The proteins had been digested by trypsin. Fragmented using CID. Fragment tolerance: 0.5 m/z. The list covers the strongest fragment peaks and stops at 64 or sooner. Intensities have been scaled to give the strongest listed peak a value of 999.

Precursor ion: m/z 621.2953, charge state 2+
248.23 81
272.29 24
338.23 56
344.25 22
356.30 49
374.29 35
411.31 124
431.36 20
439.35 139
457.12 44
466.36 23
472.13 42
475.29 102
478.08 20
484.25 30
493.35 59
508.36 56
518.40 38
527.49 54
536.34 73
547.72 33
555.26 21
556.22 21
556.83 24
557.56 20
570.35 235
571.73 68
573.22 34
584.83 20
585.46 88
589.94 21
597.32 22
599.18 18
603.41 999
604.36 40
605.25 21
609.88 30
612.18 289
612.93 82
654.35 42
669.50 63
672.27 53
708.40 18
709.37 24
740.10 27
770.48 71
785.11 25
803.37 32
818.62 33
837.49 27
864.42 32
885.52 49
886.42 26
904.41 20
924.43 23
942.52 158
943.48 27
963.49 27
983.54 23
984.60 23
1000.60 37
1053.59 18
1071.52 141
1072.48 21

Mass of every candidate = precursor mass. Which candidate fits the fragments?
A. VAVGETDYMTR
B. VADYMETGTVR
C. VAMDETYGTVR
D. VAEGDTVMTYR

D, VAEGDTVMTYR. In terms of matched b and y ions, the counts are 6 for A, 4 for B, 3 for C and 15 for D.

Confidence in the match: confident
Fragment ions:
338.23: y(2)
439.35: y(3)
570.35: y(4)
669.50: y(5)
770.48: y(6)
885.52: y(7)
942.52: y(8)
1071.52: y(9)
536.34: y(9)^2
803.37: b(8)
904.41: b(9)
924.43: y(8)-18
1053.59: y(9)-18
555.26: b(6)-18
654.35: b(7)-18
272.29: a(3)
612.18: p-18^2
943.48: y(8) isotope
1072.48: y(9) isotope